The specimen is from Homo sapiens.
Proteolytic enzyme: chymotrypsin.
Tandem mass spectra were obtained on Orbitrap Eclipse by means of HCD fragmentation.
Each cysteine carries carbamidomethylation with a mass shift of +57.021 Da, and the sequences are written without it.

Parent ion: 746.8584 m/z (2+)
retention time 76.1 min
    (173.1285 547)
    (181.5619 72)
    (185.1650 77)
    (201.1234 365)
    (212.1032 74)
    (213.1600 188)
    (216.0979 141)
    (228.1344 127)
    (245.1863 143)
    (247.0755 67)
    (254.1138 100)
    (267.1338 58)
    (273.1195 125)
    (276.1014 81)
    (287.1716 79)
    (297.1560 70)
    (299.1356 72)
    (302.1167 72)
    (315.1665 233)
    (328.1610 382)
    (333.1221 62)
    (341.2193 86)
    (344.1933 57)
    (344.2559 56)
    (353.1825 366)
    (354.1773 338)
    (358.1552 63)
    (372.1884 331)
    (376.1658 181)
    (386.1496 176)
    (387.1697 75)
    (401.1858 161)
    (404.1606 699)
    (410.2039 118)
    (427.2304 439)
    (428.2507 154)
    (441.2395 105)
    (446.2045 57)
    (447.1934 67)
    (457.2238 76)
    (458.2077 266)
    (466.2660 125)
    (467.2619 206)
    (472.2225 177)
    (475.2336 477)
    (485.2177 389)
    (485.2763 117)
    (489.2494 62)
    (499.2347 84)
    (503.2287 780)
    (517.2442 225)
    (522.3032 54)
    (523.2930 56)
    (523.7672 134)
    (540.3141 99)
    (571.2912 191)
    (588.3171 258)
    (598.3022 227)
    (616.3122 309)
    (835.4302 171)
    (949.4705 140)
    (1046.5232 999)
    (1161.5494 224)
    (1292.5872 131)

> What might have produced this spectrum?
* SLMDPNSPERVTF (very strong, 99%)

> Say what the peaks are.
[(267.13, "y2"), (522.30, "y4"), (835.43, "y7"), (949.47, "y8"), (475.23, "y8 2+"), (1046.52, "y9"), (523.77, "y9 2+"), (1161.55, "y10"), (1292.59, "y11"), (201.12, "b2"), (447.19, "b4"), (173.13, "a2"), (299.14, "PNS internal")]

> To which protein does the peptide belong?
Golgi to ER traffic protein 4 homolog (GET4, Q7L5D6), residues 113 to 125.

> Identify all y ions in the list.
y2, y4, y7, y8, y9, y10 and y11.

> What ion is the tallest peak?
m/z 1046.5232 = y9; the last 9 residues (PNSPERVTF), charge 1+.

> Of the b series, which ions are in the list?
b2 and b4.